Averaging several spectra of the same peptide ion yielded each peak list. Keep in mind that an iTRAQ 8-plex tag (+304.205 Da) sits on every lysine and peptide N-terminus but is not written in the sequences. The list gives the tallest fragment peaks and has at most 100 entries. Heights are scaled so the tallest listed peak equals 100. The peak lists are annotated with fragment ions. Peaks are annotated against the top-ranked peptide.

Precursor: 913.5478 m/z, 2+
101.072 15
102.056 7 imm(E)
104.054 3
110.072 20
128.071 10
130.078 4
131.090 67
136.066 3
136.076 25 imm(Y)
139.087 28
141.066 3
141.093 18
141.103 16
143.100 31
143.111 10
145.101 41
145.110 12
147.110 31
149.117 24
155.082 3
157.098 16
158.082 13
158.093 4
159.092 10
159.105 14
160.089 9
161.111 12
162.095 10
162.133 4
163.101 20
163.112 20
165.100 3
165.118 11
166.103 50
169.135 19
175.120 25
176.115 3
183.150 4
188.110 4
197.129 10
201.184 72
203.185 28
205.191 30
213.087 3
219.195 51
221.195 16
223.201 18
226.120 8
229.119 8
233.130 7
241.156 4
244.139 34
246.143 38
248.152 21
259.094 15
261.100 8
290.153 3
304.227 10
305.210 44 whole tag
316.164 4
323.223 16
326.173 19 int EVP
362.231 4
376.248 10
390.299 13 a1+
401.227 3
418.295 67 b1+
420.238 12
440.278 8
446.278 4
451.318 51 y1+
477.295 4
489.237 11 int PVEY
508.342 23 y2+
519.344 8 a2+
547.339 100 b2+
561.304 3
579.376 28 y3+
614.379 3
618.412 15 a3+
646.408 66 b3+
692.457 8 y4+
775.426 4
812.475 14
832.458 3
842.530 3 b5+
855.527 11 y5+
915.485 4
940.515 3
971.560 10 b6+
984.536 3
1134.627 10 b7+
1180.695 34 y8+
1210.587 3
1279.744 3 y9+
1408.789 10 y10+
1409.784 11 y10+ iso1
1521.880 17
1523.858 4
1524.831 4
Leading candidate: IEVPVEYIAGK (near certain, 99%)
Mods: only the fixed ones | Elemental formula: C71[13C]14H140N18[15N]2O23 | Intensity explained: 34% | Bond coverage: 9 of 10 | Species: Escherichia coli | Residues the ladder does not order: P4-V5

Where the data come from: The sample originates from Escherichia coli. Dissociation method: HCD.